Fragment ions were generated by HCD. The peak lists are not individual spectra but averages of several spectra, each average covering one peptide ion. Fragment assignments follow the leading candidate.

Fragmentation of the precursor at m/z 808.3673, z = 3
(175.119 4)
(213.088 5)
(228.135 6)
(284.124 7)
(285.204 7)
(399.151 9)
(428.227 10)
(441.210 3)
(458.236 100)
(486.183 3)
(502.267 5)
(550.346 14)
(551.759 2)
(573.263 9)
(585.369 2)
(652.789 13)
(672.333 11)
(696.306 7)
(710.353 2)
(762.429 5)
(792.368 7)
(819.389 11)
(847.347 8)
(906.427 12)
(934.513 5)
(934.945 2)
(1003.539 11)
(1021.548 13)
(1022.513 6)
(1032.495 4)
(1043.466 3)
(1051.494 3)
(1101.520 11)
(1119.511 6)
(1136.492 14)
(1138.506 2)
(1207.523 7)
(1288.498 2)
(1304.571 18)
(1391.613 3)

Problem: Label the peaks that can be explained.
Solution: 175.12 [y1 +R], 458.24 [y4 +PGE], 573.26 [y5 +D], 672.33 [y6 +V], 819.39 [y7 +F], 906.43 [y8 +S], 1136.49 [y10 +DD], 1207.52 [y11 +A], 1304.57 [y12 +P], 652.79 [y12++], 1391.61 [y13 +S], 696.31 [y13++], 285.20 [b2 +RK], 1032.50 [b9], 1119.51 [b10 +S], 441.21 [y4-NH3], 550.35 [b5-H3PO4], 762.43 [b7-H3PO4], 934.51 [b9-H3PO4], 1021.55 [b10-H3PO4], 1101.52 [b10-H2O], 551.76 [b10-NH3++], 710.35 [b14-H3PO4++], 213.09 [int. PD], 284.12 [int. PAD], 399.15 [int. PADD], 486.18 [int. PADDS]

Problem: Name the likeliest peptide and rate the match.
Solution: RKPS[Phospho]VPDTASPADDSFVDPGER - confident, 98%

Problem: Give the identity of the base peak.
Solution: What appears at m/z 458.236 is y4, namely the last 4 residues (PGER), charge 1+.

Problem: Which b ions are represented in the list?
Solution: b2, b9 and b10.

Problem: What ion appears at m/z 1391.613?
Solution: It is y13 at m/z 1391.613: the last 13 residues (SPADDSFVDPGER), charge 1+.

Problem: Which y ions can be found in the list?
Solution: y1, y4, y5, y6, y7, y8, y10, y11, y12 and y13.